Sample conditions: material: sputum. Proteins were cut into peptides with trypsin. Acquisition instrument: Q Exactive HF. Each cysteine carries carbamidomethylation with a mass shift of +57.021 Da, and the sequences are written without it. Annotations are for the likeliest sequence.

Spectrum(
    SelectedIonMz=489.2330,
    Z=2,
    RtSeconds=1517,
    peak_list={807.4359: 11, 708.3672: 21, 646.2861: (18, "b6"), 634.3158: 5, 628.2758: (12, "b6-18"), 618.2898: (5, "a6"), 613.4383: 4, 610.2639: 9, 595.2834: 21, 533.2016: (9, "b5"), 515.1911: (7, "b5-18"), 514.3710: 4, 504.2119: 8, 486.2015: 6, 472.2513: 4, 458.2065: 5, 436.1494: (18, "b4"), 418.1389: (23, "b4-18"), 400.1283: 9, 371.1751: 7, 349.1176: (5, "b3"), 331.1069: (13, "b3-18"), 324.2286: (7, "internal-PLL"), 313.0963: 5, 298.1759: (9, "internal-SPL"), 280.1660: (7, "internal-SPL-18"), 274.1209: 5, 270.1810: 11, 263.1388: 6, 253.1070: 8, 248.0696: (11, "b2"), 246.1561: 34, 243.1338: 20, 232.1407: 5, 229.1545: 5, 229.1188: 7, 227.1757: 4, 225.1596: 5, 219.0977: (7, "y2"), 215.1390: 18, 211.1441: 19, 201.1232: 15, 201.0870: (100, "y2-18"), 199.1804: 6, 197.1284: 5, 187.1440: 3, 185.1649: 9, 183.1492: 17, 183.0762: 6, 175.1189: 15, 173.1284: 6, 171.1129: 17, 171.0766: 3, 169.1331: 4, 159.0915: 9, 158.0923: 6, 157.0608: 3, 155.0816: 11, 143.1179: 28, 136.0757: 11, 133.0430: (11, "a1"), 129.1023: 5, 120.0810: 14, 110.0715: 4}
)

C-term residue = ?
A, that is, alanine.

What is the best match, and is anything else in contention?
CSTSPLLEA
Confidence: 99%

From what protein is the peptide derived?
Lactotransferrin (LTF, P02788), residues 696 to 704.

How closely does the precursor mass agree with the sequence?
Since the calculated m/z is 489.2341, the error works out to -2.1 ppm.

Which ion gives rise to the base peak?
Identity of m/z 201.0870: y2-18 - the last 2 residues (EA), charge 1+ after loss of water.